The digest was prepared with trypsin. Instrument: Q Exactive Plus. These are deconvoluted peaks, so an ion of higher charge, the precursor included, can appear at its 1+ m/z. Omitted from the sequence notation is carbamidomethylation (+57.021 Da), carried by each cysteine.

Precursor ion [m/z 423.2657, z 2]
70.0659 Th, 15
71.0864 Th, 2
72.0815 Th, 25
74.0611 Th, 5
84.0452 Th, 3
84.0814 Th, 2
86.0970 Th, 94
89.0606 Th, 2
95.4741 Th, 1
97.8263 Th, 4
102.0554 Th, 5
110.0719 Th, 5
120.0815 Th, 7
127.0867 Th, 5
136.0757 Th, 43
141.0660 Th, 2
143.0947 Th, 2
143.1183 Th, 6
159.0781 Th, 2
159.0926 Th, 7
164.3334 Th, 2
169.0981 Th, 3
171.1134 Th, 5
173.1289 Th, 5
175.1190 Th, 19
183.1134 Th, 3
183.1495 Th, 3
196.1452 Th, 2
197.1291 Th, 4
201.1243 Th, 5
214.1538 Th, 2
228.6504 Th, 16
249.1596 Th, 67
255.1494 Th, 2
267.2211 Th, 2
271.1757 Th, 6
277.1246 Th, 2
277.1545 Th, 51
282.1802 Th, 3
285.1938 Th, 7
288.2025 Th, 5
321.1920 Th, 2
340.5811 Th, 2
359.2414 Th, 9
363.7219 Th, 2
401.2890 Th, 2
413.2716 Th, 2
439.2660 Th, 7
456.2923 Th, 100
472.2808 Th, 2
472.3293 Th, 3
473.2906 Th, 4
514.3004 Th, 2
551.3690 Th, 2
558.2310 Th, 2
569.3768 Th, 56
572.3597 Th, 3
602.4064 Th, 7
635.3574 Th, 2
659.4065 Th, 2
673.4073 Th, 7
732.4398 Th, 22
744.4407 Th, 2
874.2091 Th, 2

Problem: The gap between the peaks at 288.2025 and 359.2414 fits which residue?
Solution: The residue mass of alanine (A) is 71.0371, which matches the gap of 71.0389.

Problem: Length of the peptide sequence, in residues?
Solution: It contains 7 residues.

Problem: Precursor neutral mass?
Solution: 844.517 Da, found by subtracting 1.00728 from the m/z and multiplying the difference by 2.

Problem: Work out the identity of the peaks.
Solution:
mz,ion
70.0659,P immonium
86.0970,L/I immonium
136.0757,Y immonium
169.0981,internal PA
175.1190,y1
228.6504,y4++
249.1596,a2
271.1757,y2-NH3
277.1545,b2
282.1802,internal LPA
285.1938,y5++
288.2025,y2
359.2414,y3
439.2660,y4-NH3
456.2923,y4
569.3768,y5
732.4398,y6

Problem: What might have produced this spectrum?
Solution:
#1 LYLPAIR - high

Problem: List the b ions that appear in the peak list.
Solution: b2.

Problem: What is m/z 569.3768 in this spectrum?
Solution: That's y5 at m/z 569.3768, in other words the last 5 residues (LPAIR), charge 1+.

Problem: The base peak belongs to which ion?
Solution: The ion y4 gives the peak at m/z 456.2923; it corresponds to the last 4 residues (PAIR), charge 1+.